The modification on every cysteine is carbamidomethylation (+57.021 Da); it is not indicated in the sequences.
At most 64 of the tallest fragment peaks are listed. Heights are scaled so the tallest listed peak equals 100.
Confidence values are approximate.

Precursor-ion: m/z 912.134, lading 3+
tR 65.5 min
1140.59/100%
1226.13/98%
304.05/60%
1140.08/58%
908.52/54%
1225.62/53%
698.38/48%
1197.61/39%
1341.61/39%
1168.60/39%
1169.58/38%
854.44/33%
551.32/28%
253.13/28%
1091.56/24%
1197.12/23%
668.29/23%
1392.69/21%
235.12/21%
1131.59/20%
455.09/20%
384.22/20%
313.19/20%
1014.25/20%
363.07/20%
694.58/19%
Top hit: GVQGGGPPARPPSPSPEEEPIFGTFVK
Probability: 90%
Chemical formula: C124H188N32O38; Calculated monoisotopic mass: 2733.3762 Da; Matched intensity: 63%; Bonds covered: 9 of 26; Organism: Toxoplasma gondii
Fragment assignments: b13-18 = 1140.59 | y24^2+i = 1226.13 | y21^2 = 1140.08 | y8 = 908.52 | y24^2 = 1225.62 | y6 = 698.38 | y23^2+i = 1197.61 | y22^2 = 1168.60 | y5 = 551.32 | y20^2 = 1091.56 | y23^2 = 1197.12 | y12 = 1392.69 | y21-17^2 = 1131.59

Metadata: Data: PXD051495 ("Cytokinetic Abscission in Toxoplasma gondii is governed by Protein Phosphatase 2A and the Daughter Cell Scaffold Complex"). Sampled organism(s): Toxoplasma gondii. The protease used was trypsin. Acquisition instrument: Q Exactive HF.